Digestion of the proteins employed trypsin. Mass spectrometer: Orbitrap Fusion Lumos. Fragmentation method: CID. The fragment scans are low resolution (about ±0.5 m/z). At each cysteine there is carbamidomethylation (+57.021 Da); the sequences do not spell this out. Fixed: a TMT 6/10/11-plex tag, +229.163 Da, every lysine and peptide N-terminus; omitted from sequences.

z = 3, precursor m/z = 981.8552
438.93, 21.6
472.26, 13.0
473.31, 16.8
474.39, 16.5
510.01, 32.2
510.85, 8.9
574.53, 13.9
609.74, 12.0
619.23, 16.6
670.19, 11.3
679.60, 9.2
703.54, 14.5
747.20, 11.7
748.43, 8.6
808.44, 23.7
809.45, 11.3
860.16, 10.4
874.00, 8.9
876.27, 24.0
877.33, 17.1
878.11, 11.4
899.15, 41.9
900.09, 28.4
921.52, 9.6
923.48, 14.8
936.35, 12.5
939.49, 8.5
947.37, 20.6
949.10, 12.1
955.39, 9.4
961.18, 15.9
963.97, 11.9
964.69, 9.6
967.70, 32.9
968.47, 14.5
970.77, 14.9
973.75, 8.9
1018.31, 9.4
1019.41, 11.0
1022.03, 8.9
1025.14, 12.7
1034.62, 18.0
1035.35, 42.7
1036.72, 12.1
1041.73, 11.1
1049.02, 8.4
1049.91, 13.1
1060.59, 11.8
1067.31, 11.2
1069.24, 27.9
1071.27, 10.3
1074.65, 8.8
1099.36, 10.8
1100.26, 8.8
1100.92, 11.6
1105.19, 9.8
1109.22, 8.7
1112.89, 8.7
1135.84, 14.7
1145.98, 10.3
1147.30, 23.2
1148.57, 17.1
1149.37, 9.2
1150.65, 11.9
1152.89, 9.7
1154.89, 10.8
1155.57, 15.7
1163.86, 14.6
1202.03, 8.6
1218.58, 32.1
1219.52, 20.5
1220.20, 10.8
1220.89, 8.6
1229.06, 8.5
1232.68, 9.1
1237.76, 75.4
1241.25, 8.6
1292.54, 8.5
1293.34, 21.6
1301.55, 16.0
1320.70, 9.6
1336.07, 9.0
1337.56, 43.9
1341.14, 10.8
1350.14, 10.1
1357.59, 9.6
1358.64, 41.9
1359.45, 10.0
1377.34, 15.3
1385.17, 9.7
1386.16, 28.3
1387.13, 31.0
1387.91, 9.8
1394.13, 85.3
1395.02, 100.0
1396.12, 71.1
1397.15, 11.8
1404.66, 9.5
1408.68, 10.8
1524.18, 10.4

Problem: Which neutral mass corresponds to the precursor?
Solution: A neutral mass of 2942.544 Da follows from (m/z − 1.00728) × 3.

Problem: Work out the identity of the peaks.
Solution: 1337.56 = y12 | 1408.68 = y13 | 899.15 = y16++ | 1034.62 = y19++ | 472.26 = b2 | 619.23 = b3 | 747.20 = b4 | 876.27 = b5 | 947.37 = b6 | 1018.31 = b7 | 1147.30 = b8 | 1218.58 = b9 | 1404.66 = b10 | 939.49 = b15++ | 1202.03 = b20++ | 1385.17 = b23++ | 877.33 = b5 isotope | 1219.52 = b9 isotope

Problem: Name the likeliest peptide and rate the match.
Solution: NQFQEAAEAWMAGTLQLGQVLRPR
Chance of being right: 99%